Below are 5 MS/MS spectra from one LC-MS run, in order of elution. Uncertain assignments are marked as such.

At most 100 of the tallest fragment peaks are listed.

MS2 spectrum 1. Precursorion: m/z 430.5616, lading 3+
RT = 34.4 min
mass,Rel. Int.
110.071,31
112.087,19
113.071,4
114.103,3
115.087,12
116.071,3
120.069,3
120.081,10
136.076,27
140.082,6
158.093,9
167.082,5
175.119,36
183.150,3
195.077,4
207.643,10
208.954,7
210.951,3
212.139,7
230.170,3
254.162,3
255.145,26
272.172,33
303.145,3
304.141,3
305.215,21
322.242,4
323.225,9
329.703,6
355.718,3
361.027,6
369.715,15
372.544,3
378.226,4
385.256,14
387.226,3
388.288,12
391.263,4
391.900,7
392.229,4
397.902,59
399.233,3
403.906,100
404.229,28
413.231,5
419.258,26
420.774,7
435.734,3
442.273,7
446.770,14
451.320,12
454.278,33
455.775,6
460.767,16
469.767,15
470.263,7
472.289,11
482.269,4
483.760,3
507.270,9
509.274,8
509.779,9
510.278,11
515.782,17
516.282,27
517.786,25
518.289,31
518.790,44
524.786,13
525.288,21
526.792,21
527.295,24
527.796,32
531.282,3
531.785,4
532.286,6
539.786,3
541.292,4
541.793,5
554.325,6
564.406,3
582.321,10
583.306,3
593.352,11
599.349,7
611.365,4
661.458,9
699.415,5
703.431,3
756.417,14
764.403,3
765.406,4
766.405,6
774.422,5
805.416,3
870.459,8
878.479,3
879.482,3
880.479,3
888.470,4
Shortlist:
1) [+304.2071]-NYRS[+79.9663]LPR: 99%
Annotation: 175.119: y1, 272.172: y2, 385.256: y3, 419.258: b1, 582.321: b2, 369.715: b3^2, 158.093: y1-NH3, 254.162: y2-H2O, 255.145: y2-NH3, 454.278: y4-H3PO4, 387.226: y6-H3PO4^2, 404.229: b4-H3PO4^2, 460.767: b5-H3PO4^2, 391.263: a1, 554.325: a2, 397.902: precursor-H3PO4^3, 112.087: imm. R-NH3, 136.076: imm. Y, 305.215: cleaved tag

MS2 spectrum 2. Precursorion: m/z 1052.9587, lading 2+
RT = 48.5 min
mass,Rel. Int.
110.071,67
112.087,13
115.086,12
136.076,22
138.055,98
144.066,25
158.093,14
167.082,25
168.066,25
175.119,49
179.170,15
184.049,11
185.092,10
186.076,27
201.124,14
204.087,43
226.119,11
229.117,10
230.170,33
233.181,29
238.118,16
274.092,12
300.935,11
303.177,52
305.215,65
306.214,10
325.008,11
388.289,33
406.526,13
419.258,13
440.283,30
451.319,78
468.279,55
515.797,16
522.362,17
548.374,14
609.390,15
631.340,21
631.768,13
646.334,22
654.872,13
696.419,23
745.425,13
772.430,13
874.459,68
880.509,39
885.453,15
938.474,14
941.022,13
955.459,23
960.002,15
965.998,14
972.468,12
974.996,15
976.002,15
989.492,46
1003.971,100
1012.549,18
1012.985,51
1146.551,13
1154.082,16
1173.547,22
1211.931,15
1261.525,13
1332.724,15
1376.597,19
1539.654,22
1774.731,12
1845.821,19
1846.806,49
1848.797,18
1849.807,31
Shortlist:
1) [+304.2071]-YYSDS[+79.9663]DDELTVEQR as its M+1 isotope: 65%
2) [+304.2071]-YYS[+79.9663]DSDDELTVEQR as its M+1 isotope: 25%
Annotation (best match): 175.119: y1, 303.177: y2, 745.425: y6, 874.459: y7, 989.492: y8, 468.279: b1, 631.340: b2, 158.093: y1-NH3, 972.468: y8-NH3, 1173.547: y10-H3PO4, 1261.525: b8-H3PO4, 440.283: a1, 112.087: imm. R-NH3, 136.076: imm. Y, 305.215: cleaved tag

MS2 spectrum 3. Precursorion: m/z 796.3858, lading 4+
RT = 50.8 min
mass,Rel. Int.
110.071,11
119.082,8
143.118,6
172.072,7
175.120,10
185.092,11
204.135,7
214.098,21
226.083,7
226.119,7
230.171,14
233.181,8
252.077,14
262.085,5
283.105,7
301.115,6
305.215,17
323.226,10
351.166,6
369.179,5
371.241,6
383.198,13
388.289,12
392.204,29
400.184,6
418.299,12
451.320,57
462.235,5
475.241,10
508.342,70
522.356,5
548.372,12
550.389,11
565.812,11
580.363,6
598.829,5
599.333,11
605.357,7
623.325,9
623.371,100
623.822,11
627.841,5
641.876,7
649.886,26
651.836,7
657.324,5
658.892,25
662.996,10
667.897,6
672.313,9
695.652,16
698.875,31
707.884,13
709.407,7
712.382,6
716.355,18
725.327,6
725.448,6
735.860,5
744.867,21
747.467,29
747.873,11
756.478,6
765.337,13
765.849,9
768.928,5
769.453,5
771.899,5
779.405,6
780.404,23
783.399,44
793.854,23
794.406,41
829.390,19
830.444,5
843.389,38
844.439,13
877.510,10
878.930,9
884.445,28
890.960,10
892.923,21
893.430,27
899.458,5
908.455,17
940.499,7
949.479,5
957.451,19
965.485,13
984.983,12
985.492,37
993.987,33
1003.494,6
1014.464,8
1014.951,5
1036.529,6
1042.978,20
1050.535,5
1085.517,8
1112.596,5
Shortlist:
1) [+304.2071]-LSSERPS[+79.9663]SDGEGVVENGITTC[+57.0215]N[+0.9840]GK[+304.2071]: 90%
Annotation: 451.320: y1, 508.342: y2, 623.371: y3, 783.399: y4, 392.204: y4^2, 884.445: y5, 985.492: y6, 418.299: b1, 877.510: b5, 672.313: b9^2, 765.337: b11^2, 793.854: b12^2, 843.389: b13^2, 892.923: b14^2, 957.451: b15^2, 1014.464: b16^2, 1042.978: b17^2, 605.357: y3-H2O, 565.812: b8-H3PO4^2, 623.325: b9-H3PO4^2, 651.836: b10-H3PO4^2, 716.355: b11-H3PO4^2, 744.867: b12-H3PO4^2, 794.406: b13-H3PO4^2, 908.455: b15-H3PO4^2, 965.485: b16-H3PO4^2, 993.987: b17-H3PO4^2, 1050.535: b18-H3PO4^2, 771.899: precursor-H3PO4^4, 172.072: int. NG, 262.085: int. TC[+57.0215], 283.105: int. ENG-H2O, 301.115: int. ENG, 400.184: int. VENG, 305.215: cleaved tag, 623.822: b9-H3PO4^2 isotope, 893.430: b14^2 isotope

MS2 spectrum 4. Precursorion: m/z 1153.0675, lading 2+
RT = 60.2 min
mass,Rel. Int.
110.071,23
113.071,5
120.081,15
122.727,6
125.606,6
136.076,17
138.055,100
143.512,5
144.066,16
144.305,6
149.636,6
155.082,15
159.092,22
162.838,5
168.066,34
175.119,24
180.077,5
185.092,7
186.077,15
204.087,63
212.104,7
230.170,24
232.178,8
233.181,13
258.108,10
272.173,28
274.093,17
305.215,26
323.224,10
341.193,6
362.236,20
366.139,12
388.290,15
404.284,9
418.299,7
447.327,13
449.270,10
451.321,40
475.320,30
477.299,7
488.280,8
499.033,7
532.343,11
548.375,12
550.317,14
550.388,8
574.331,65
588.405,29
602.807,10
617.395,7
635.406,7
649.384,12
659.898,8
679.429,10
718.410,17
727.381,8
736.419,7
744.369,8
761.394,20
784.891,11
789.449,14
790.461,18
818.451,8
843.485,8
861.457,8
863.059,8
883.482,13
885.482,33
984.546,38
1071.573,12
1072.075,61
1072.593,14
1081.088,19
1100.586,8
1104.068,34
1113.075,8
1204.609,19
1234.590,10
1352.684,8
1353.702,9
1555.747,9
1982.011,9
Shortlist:
1) [+304.2071]-GLLSDS[+79.9663]M[+15.9949]TDVPVDTGVAAR as its M+1 isotope: 70%
2) [+304.2071]-GLLSDSM[+15.9949]T[+79.9663]DVPVDTGVAAR as its M+1 isotope: 10%
3) [+304.2071]-GLLS[+79.9663]DSM[+15.9949]TDVPVDTGVAAR as its M+1 isotope: 5%
4) anything else: 15%
Annotation (best match): 175.119: y1, 574.331: y6, 885.482: y9, 984.546: y10, 362.236: b1, 475.320: b2, 588.405: b3, 790.461: b5, 447.327: a2, 305.215: cleaved tag

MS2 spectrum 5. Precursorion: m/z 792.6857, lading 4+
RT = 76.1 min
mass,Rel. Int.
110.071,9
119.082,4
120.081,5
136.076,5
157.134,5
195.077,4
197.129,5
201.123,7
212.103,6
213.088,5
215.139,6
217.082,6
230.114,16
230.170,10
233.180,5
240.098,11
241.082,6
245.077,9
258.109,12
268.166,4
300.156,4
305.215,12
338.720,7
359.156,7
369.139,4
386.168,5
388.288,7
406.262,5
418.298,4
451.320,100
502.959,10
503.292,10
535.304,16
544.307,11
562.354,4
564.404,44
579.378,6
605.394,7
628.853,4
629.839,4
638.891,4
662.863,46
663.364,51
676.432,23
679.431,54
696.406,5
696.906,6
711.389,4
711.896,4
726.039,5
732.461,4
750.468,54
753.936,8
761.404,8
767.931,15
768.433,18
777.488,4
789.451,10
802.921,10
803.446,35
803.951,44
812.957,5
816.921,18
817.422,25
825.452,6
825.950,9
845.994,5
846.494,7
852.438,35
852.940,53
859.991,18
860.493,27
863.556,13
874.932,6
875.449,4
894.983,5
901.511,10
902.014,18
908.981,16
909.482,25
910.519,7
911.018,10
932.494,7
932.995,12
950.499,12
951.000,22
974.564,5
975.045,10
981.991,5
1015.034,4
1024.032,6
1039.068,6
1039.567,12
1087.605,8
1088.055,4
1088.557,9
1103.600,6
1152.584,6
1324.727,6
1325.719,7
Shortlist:
1) [+304.2071]-TEPEGLRPAS[+79.9663]PLALTQEQLADLK[+304.2071] as its M+2 isotope: 99%
Annotation: 451.320: y1, 564.404: y2, 679.431: y3, 750.468: y4, 863.556: y5, 406.262: b1, 535.304: b2, 761.404: b4, 1087.605: b7, 544.307: b7^2, 816.921: b12^2, 852.438: b13^2, 908.981: b14^2, 1088.055: b17^2, 732.461: y4-H2O, 1324.727: b10-H3PO4, 662.863: b10-H3PO4^2, 711.389: b11-H3PO4^2, 767.931: b12-H3PO4^2, 803.446: b13-H3PO4^2, 859.991: b14-H3PO4^2, 910.519: b15-H3PO4^2, 950.499: b15-H2O^2, 951.000: b15-NH3^2, 1039.068: b17-H3PO4^2, 197.129: int. LT-H2O, 212.103: int. TQ-H2O, 215.139: int. LT, 230.114: int. TQ, 240.098: int. QE-H2O, 258.109: int. QE, 300.156: int. EGL, 359.156: int. TQE, 386.168: int. QEQ, 305.215: cleaved tag, 663.364: b10-H3PO4^2 isotope, 711.896: b11-H3PO4^2 isotope, 768.433: b12-H3PO4^2 isotope, 803.951: b13-H3PO4^2 isotope, 817.422: b12^2 isotope, 852.940: b13^2 isotope, 860.493: b14-H3PO4^2 isotope, 909.482: b14^2 isotope, 911.018: b15-H3PO4^2 isotope, 1039.567: b17-H3PO4^2 isotope, 1088.557: b17^2 isotope, 1325.719: b10-H3PO4 isotope

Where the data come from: The biological material was derived from Homo sapiens. Sample details: strain: HEC-50B; material: cells; time: 12 days culture; extract: phosphopeptides (Fe-NTA enrichment); mixed conditions: wild type and MAPK14 knockout, 2D monolayer and 3D spheroid; fraction: 3. The sample was digested using trypsin. Peptides were fragmented with HCD and the spectra were recorded on Orbitrap Exploris 480.